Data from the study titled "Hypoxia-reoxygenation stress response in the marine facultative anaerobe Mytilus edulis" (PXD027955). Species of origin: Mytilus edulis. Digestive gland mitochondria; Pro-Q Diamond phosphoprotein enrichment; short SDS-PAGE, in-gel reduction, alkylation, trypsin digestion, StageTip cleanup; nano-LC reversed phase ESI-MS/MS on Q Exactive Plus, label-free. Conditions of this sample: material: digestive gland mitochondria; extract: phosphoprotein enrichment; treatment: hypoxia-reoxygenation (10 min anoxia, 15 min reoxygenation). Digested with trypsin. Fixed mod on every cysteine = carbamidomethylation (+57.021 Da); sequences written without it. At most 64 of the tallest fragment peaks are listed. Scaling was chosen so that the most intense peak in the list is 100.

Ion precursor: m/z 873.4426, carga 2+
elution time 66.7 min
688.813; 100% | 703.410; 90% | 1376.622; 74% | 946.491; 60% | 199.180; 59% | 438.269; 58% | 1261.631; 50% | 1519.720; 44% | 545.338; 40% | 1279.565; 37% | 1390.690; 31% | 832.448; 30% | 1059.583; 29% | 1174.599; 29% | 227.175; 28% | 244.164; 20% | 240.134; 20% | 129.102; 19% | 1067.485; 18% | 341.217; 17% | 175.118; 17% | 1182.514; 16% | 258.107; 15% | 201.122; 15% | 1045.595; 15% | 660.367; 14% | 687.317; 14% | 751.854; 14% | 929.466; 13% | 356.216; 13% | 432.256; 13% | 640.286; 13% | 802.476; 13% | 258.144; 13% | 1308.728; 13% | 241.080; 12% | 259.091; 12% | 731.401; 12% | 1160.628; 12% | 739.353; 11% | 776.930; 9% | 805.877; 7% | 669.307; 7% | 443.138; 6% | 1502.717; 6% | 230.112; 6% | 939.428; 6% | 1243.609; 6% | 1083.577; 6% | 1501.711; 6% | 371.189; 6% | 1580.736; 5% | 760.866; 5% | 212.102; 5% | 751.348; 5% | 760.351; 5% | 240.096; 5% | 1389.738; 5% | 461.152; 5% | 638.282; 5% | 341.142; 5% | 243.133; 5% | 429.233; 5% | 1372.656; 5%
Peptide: LIEESDINTADIKER
Probability: 0.90
PTMs: none
Molecular formula: C73H124N20O29
Calculated mass: 1744.8843 Da
Intensity explained: 49%
Bonds covered: 12 of 14
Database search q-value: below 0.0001
Protein match: SPTA (MEDL_68691, A0A8S3VPY6)
Residues: 1715-1729
Fragment matches: 175.12 (y1) | 432.26 (y3) | 545.34 (y4) | 660.37 (y5) | 731.40 (y6) | 832.45 (y7) | 946.49 (y8) | 1059.58 (y9) | 1174.60 (y10) | 1261.63 (y11) | 1390.69 (y12) | 1519.72 (y13) | 227.18 (b2) | 356.22 (b3) | 687.32 (b6) | 929.47 (y8-NH3) | 1243.61 (y11-H2O) | 1372.66 (y12-H2O) | 1501.71 (y13-H2O) | 751.35 (y13-H2O++) | 751.85 (y13-NH3++) | 669.31 (b6-H2O) | 199.18 (a2) | 240.13 (internal KE-H2O) | 241.08 (internal EE-H2O) | 243.13 (internal IE) | 258.14 (internal KE) | 259.09 (internal EE) | 461.15 (internal EESD) | 1502.72 (y13-H2O iso1)
Probable second peptide in the scan: QELPPDQAEYCIQR (2+, m/z 873.91): 258.11 (b2) | 371.19 (b3) | 739.35 (y5) | 939.43 (y7) | 1067.49 (y8) | 1182.51 (y9) | 1279.57 (y10) | 1376.62 (y11)